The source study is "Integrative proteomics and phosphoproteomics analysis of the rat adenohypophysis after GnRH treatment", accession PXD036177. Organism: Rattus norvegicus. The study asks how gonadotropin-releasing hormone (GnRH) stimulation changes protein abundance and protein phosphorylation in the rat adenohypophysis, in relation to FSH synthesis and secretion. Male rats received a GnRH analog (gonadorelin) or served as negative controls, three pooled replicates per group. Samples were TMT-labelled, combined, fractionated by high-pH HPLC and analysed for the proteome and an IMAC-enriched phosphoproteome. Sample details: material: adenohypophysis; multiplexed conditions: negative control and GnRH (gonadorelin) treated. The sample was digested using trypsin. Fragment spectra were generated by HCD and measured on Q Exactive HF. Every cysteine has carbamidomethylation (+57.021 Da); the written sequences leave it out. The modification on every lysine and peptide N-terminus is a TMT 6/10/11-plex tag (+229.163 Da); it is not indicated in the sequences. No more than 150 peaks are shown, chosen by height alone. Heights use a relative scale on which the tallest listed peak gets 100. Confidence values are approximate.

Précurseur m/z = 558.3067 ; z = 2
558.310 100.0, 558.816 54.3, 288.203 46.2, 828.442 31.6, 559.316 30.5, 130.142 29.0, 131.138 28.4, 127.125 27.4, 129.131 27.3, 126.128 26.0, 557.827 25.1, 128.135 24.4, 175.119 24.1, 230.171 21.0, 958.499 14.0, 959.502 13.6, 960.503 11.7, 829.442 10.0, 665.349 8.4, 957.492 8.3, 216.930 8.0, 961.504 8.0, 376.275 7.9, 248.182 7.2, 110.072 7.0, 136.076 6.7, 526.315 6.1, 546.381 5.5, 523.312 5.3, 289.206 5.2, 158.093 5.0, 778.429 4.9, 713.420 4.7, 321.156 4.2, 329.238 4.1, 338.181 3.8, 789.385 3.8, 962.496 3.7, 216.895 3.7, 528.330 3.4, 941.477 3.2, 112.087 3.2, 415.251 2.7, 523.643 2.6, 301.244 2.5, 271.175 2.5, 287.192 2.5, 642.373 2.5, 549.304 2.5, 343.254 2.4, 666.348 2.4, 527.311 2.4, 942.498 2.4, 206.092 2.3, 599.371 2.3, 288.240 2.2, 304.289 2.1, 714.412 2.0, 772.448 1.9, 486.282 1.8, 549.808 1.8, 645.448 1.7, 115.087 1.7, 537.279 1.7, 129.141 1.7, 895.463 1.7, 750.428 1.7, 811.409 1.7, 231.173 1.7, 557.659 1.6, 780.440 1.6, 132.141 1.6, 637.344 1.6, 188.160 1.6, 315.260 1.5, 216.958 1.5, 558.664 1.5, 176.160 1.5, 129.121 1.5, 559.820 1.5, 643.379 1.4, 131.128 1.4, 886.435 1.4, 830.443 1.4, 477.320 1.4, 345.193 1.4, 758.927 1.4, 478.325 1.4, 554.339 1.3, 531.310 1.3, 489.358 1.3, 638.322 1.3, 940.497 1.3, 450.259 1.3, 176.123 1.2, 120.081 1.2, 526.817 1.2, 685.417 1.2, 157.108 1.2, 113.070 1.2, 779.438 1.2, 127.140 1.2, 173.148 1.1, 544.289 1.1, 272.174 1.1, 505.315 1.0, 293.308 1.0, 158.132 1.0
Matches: {"GYSQIYR": "98%"}
Molecular formula: C48[13C]4H79N12[15N]O14
Calculated mass: 1114.5974 Da
Precursor error: +1.3 ppm
Matched intensity: 58%
Cleavages seen: 6 of 6
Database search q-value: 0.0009
Peak labels: 175.12: y1 | 338.18: y2 | 287.19: b1 | 450.26: b2 | 537.28: b3 | 665.35: b4 | 778.43: b5 | 941.48: b6 | 157.11: y1-H2O | 158.09: y1-NH3 | 321.16: y2-NH3 | 811.41: y6-H2O | 549.30: p-H2O²⁺ | 558.31: p²⁺ | 112.09: R-NH3 immonium | 136.08: Y immonium | 230.17: whole tag | 126.13: reporter ion | 127.13: reporter ion | 128.14: reporter ion | 129.13: reporter ion | 129.14: reporter ion | 130.14: reporter ion | 131.14: reporter ion | 132.14: reporter ion M+1 | 176.12: y1 M+1 | 231.17: whole tag M+1 | 549.81: p-H2O²⁺ M+1 | 558.82: p²⁺ M+1 | 559.32: p²⁺ M+2 | 559.82: p²⁺ M+3 | 666.35: b4 M+1 | 779.44: b5 M+1